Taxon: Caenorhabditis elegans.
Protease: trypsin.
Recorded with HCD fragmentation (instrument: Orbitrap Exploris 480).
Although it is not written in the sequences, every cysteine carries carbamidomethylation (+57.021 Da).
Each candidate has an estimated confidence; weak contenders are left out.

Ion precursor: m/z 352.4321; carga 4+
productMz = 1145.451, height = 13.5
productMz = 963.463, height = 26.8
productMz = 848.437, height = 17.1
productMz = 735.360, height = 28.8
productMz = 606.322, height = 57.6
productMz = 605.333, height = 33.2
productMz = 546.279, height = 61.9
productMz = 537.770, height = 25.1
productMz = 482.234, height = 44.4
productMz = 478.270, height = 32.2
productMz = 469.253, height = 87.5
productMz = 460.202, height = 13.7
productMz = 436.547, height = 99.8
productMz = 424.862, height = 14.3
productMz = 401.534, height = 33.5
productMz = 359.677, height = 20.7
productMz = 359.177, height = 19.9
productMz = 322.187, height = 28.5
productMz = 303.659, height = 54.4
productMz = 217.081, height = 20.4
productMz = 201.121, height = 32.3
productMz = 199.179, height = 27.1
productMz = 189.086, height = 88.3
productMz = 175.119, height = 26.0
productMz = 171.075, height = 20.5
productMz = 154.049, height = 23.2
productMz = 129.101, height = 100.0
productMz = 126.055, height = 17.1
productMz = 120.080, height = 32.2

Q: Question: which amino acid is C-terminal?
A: R, that is, arginine.

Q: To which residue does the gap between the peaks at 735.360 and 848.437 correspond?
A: It works out to 113.077, which fits leucine or isoleucine (L/I) (residue mass 113.084).

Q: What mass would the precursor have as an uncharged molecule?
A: The expression (m/z − 1.00728) × 4 evaluates to 1405.699 Da.

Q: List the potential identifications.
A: VSEKDIEHFFR - very strong

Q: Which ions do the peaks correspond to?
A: 436.547 y10+++, 189.086 internal SE-CO, 469.253 y3, 546.279 y8++, 303.659 y4++, 482.234 y7++, 120.080 Imm-F, 735.360 y5, 322.187 y2, 963.463 y7, 175.119 y1, 537.770 y8-NH3++, 217.081 internal SE, 359.177 y5-H2O++, 848.437 y6, 460.202 internal SEKD

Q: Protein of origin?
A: Probable splicing factor, arginine/serine-rich 1 (rsp-1, Q23121), residues 14 to 24.

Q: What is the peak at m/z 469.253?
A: Peak m/z 469.253 -> y3: the last 3 residues (FFR), charge 1+.

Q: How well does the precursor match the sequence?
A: The error is +0.2 ppm relative to the theoretical m/z of 352.4320.